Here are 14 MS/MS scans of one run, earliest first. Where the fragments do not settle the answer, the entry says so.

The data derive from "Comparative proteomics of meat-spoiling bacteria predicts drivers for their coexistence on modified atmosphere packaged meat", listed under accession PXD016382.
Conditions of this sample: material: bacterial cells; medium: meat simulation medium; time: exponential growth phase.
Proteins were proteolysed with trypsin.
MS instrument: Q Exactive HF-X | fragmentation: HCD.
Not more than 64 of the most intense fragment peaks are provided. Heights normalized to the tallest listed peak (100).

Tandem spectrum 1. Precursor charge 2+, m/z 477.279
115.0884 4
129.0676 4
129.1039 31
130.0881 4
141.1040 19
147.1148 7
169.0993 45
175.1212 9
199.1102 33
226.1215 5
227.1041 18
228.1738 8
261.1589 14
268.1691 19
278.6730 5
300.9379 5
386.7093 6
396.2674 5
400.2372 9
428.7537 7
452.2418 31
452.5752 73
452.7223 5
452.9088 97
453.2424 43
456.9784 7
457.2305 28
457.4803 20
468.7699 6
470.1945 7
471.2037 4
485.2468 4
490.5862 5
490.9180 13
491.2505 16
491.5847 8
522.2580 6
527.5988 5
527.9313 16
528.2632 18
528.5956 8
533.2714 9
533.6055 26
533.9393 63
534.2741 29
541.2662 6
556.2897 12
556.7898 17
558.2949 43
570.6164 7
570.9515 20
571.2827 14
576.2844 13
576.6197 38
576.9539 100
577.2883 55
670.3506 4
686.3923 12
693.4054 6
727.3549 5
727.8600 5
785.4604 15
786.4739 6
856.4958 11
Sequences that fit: unassigned

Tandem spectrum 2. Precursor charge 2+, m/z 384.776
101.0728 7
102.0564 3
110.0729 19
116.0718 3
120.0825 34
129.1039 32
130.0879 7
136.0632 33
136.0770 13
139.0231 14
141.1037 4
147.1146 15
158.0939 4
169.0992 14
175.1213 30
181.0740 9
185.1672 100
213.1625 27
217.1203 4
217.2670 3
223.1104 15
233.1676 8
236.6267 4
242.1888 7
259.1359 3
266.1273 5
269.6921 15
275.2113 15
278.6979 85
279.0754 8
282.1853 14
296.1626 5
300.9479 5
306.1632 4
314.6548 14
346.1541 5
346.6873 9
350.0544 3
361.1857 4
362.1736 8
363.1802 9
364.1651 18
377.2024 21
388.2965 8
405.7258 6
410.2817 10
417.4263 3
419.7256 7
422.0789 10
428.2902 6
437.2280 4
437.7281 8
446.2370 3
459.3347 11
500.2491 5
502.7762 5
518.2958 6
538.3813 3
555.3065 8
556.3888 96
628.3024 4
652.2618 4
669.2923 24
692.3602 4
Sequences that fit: {"LVPAIKK": 0.85}
Residues whose order the peaks leave open: L1-V2
Peak assignments:
129.1039	y1-H2O
130.0879	y1-NH3
141.1037	int PA-CO
147.1146	y1
169.0992	int PA
185.1672	a2
213.1625	b2
242.1888	int IK
275.2113	y2
278.6979	y5 2+
282.1853	int PAI
388.2965	y3
410.2817	int PAIK
459.3347	y4
556.3888	y5

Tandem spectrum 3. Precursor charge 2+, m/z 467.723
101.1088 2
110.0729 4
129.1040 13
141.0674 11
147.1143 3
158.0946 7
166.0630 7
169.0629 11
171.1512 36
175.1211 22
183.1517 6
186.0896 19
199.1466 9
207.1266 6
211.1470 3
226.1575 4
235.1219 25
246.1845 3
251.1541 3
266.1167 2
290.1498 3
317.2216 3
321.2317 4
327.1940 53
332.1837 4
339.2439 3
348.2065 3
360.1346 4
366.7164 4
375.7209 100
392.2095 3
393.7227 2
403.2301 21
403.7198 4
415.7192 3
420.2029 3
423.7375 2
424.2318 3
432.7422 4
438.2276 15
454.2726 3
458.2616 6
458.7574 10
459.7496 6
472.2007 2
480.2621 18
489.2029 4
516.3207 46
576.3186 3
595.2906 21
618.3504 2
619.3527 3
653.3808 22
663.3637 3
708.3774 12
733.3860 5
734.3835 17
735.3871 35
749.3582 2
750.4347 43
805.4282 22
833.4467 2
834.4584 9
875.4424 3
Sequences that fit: no confident match

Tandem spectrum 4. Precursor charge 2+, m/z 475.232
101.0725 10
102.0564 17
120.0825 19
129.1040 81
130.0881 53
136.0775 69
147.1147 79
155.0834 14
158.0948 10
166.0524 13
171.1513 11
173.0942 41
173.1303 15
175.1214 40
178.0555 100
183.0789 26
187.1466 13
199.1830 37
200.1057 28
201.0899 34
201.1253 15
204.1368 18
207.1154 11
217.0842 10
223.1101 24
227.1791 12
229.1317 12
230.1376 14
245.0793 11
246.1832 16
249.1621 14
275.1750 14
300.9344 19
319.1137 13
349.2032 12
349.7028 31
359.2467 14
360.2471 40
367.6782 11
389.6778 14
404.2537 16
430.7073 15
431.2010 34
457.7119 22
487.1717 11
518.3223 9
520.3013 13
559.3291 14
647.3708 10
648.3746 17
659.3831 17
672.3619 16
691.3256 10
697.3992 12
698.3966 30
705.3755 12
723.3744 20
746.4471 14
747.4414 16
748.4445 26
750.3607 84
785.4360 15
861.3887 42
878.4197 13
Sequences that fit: not identified

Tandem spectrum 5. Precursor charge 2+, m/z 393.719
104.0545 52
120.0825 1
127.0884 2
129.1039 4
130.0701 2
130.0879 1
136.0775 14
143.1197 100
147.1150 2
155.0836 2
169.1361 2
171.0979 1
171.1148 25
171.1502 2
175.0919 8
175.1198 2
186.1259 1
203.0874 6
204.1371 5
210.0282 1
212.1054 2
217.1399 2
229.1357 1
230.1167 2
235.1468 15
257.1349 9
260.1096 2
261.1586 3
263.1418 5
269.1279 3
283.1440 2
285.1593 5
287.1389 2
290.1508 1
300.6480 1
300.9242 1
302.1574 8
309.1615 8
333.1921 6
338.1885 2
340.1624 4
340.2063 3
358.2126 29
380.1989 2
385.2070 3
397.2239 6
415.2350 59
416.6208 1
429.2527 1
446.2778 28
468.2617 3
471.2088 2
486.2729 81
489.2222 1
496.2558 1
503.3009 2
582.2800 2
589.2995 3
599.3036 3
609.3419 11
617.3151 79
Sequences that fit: no peptide assigned

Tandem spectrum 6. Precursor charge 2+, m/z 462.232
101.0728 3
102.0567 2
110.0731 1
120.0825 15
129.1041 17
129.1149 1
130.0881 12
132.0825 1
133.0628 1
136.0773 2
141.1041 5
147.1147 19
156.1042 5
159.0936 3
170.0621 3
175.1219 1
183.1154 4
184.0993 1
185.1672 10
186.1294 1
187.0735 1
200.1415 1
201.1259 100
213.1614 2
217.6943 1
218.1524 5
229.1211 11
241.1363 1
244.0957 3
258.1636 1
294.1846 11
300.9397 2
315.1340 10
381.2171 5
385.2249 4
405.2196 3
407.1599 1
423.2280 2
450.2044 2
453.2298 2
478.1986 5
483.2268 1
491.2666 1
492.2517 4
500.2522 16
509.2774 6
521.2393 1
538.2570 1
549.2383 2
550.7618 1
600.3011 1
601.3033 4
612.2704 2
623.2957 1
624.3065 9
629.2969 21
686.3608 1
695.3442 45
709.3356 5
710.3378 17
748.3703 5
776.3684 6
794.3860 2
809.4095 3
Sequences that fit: {"DIADQYAK": 0.98}
Residues whose order the peaks leave open: D1-I2
Peak assignments:
101.0728	imm. Q
129.1041	y1-H2O
130.0881	y1-NH3
136.0773	imm. Y
147.1147	y1
187.0735	int AD
200.1415	y2-H2O
201.1259	a2
218.1524	y2
229.1211	b2
244.0957	int DQ
315.1340	int ADQ
381.2171	y3
407.1599	int DQY
453.2298	prec-H2O 2+
478.1986	int ADQY
491.2666	y4-H2O
492.2517	y4-NH3
509.2774	y4
624.3065	y5
695.3442	y6
Probably mixed in: RLDDEFK [z=2] - y2 294.1846, b3 385.2249, y3 423.2280, b4 500.2522, y4 538.2570, b5 629.2969, b6 776.3684

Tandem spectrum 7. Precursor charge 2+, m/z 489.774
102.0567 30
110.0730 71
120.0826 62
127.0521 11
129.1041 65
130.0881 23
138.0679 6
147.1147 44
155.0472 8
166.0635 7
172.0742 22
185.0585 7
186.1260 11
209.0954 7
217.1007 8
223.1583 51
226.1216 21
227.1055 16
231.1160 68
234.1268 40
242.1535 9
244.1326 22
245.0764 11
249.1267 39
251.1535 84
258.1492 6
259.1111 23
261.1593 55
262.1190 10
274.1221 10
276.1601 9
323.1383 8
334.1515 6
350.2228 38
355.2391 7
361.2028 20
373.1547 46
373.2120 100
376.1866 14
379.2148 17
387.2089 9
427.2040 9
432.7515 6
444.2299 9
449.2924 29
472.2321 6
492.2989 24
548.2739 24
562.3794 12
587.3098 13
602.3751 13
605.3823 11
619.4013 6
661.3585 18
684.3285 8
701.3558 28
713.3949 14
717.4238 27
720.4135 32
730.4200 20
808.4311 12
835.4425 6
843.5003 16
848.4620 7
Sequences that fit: no confident match

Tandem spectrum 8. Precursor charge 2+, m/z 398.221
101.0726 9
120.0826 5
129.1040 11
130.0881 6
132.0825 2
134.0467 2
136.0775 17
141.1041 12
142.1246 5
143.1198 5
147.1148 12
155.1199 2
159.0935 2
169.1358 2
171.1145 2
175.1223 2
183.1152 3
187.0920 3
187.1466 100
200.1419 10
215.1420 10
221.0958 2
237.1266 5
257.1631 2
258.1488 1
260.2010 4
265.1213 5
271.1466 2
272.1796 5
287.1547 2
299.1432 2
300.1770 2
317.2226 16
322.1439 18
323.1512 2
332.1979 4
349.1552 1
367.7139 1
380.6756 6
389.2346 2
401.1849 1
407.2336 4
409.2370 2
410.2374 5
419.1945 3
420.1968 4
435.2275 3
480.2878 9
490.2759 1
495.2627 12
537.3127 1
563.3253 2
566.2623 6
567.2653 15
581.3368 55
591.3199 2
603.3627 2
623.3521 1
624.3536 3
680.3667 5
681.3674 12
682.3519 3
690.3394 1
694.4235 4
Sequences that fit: {"LSDYGIK": 0.80}
Peak assignments:
129.1040	y1-H2O
130.0881	y1-NH3
136.0775	imm. Y
147.1148	y1
183.1152	b2-H2O
260.2010	y2
317.2226	y3
480.2878	y4
682.3519	y6

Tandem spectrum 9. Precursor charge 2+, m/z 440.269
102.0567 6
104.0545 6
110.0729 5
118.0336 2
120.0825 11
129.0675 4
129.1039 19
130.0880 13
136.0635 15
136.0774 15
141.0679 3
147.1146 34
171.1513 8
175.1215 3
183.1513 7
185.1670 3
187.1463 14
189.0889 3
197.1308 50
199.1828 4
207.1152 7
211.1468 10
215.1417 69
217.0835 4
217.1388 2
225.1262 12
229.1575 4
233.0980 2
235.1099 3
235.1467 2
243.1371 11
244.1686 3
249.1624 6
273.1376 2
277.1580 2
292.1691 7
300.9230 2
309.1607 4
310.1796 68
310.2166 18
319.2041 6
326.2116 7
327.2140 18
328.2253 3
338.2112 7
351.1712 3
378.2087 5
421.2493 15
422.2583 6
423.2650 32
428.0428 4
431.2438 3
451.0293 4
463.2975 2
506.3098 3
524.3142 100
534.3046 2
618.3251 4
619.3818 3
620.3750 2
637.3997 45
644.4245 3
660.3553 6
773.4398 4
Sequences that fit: {"ELITLYK": 0.85}
Residues whose order the peaks leave open: E1-L2
Peak assignments:
102.0567	a1
129.1039	y1-H2O
130.0880	y1-NH3
136.0774	imm. Y
147.1146	y1
215.1417	a2
225.1262	b2-H2O
243.1371	b2
249.1624	int LY-CO
277.1580	int LY
292.1691	y2-H2O
310.1796	y2
319.2041	y5 2+
328.2253	a3
338.2112	b3-H2O
378.2087	int TLY
423.2650	y3
524.3142	y4
620.3750	y5-NH3
637.3997	y5

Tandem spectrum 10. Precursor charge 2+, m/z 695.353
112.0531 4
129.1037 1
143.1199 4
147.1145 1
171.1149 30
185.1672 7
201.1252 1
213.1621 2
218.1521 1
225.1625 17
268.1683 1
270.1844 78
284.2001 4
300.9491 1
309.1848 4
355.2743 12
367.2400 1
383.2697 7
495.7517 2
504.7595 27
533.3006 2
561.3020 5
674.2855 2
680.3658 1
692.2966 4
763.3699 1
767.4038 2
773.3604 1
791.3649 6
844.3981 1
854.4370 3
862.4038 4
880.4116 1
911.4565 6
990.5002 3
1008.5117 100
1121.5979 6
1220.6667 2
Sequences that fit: unidentified

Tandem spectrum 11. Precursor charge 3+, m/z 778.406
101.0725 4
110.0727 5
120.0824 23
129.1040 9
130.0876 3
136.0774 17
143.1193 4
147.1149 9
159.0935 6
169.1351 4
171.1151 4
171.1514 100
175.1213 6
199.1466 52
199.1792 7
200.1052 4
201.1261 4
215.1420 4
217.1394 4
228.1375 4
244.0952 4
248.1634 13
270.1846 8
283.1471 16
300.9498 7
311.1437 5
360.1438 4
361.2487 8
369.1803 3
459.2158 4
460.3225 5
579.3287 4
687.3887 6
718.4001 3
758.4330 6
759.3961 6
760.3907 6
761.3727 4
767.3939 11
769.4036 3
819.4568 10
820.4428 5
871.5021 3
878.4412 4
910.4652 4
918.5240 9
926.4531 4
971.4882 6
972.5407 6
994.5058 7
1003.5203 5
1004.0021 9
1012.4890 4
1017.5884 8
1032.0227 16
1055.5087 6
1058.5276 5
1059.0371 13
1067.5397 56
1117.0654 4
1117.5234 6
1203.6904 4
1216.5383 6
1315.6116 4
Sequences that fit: not identified

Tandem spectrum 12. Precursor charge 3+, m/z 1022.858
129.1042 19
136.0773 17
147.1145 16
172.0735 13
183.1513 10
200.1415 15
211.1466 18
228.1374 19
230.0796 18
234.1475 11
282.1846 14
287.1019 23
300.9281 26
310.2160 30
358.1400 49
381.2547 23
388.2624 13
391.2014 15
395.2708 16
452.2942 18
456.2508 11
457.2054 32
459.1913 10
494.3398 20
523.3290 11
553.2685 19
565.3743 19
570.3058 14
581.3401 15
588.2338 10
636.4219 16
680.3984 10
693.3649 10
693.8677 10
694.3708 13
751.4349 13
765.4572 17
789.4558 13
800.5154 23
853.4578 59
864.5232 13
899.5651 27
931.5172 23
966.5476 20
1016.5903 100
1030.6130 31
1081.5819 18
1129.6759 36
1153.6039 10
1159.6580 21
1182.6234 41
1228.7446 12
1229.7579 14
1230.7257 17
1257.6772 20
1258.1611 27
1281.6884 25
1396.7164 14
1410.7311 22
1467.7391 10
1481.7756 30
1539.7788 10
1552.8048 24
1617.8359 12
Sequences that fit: no reliable match

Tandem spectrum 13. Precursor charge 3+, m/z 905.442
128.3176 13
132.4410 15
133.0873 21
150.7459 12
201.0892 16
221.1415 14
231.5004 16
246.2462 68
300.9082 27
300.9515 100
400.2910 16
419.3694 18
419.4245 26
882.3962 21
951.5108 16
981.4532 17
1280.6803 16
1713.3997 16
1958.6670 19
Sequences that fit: unidentified

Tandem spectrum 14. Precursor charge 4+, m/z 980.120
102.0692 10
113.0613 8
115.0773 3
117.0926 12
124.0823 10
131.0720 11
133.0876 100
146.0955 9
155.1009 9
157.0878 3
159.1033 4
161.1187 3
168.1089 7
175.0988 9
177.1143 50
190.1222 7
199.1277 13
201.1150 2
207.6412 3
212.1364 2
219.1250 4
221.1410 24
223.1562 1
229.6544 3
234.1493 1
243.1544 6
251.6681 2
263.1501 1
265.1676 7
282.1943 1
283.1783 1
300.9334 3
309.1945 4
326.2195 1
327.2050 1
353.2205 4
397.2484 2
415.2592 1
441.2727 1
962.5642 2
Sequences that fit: unknown